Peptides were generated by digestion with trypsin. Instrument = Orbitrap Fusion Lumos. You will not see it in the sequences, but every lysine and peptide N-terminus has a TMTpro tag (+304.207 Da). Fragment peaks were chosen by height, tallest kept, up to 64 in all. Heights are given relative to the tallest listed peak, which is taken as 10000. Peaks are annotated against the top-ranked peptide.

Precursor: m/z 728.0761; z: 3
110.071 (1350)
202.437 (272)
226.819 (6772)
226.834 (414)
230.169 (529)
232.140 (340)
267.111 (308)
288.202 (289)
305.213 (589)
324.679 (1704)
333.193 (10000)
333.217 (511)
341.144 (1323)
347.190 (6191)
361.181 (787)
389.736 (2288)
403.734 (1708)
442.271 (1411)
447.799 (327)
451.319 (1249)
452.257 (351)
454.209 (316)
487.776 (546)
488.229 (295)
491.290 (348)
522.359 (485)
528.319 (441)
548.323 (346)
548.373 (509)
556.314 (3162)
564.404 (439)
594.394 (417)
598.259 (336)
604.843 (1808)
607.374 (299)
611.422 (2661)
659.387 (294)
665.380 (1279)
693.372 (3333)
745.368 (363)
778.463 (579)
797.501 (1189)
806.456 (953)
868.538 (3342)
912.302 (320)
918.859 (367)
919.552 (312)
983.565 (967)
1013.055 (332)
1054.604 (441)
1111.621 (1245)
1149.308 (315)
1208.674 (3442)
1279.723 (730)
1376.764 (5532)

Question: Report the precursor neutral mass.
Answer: With 1.00728 as the proton mass, (m/z − 1.00728) × 3 = 2181.206 Da.

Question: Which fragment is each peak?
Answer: {"288.20": "y2", "611.42": "y5", "797.50": "y6", "868.54": "y7", "983.57": "y8", "1054.60": "y9", "1111.62": "y10", "1208.67": "y11", "604.84": "y11²⁺", "1376.76": "y13", "442.27": "b1", "556.31": "b2", "693.37": "b3", "347.19": "b3²⁺", "806.46": "b4", "403.73": "b4²⁺", "452.26": "b5²⁺", "487.78": "b6²⁺", "594.39": "y5-NH3", "528.32": "a2", "665.38": "a3", "778.46": "a4", "341.14": "internal PGAD", "598.26": "internal PGADAW", "110.07": "imm(H)", "305.21": "intact tag"}

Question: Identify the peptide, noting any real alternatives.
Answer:
- HNHLPAPGADAWPILIR (99%)